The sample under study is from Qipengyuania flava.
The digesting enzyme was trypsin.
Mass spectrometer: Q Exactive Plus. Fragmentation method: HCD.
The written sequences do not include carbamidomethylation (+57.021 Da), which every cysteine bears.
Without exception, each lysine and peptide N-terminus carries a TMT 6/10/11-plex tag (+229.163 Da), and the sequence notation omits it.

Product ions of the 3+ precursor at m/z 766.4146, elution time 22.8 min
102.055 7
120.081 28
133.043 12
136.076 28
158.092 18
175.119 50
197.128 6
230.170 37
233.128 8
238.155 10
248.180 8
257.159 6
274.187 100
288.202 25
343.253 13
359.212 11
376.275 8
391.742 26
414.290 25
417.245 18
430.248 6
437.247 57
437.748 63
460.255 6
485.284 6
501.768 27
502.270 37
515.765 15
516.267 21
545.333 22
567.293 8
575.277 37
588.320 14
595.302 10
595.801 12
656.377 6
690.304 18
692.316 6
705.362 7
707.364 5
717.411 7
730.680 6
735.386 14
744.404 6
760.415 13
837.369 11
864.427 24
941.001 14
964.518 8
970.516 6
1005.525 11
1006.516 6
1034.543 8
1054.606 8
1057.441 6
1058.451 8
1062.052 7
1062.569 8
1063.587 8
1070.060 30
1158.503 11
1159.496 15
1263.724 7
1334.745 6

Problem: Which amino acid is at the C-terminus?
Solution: Arginine [R].

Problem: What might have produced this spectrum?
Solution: EASAFEVASLSSKDELR [very strong]

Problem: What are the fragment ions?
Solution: E immonium 102.06, F immonium 120.08, y1-NH3+ 158.09, y1+ 175.12, intact tag 230.17, y2+ 288.20, b1+ 359.21, y3+ 417.25, b2+ 430.25, b4+ 588.32, y11++ 717.41, b5+ 735.39, parent-H2O+++ 760.42, b6+ 864.43, b14++ 941.00, b15++ 1005.53, b8+ 1034.54, y7+ 1063.59, y10+ 1334.75

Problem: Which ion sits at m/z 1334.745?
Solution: Identity of m/z 1334.745: y10+ - the last 10 residues (ASLSSKDELR), charge 1+.

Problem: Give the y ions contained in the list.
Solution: y1, y2, y3, y7, y10 and y11.

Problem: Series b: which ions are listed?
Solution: b1, b2, b4, b5, b6, b8, b14 and b15.

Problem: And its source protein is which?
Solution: Uncharacterized protein (EKJ_01110, A0A3T1CE63), residues 43 to 59 (not unique: other genes encoding it, 1).